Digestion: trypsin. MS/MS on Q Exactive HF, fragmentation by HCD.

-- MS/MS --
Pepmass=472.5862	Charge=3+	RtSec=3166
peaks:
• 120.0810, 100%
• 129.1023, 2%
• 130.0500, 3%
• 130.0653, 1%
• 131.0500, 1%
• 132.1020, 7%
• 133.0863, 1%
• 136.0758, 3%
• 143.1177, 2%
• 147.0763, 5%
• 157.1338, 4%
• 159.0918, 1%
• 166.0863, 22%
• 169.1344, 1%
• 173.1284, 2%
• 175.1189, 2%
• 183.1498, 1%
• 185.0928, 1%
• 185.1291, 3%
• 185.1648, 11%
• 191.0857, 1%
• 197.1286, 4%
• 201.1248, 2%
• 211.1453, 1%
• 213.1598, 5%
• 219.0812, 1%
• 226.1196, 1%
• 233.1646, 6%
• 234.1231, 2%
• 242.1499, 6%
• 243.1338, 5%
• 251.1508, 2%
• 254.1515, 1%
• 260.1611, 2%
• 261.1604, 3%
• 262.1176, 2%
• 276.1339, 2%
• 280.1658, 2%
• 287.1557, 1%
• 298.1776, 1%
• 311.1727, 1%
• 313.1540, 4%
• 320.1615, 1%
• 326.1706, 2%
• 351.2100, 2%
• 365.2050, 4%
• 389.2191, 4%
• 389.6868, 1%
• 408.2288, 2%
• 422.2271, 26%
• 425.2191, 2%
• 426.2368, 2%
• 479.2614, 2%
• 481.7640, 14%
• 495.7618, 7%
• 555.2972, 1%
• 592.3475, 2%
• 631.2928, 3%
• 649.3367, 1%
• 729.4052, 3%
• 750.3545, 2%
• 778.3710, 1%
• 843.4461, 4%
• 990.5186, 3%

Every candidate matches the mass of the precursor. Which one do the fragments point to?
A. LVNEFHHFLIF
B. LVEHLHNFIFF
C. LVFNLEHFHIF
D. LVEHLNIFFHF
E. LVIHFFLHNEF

Final answer: B, LVEHLHNFIFF. Count of matched b and y ions: 2 for A, 12 for B, 2 for C, 4 for D and 2 for E.

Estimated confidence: 0.99
Explained peaks: 166.0863 (y1), 313.1540 (y2), 426.2368 (y3), 213.1598 (b2), 479.2614 (b4), 592.3475 (b5), 729.4052 (b6), 365.2050 (b6 2+), 843.4461 (b7), 422.2271 (b7 2+), 990.5186 (b8), 495.7618 (b8 2+), 408.2288 (y3-H2O), 555.2972 (y4-H2O), 185.1648 (a2), 233.1646 (int FI-CO), 234.1231 (int NF-CO), 251.1508 (int HL), 261.1604 (int FI), 262.1176 (int NF), 120.0810 (immonium F)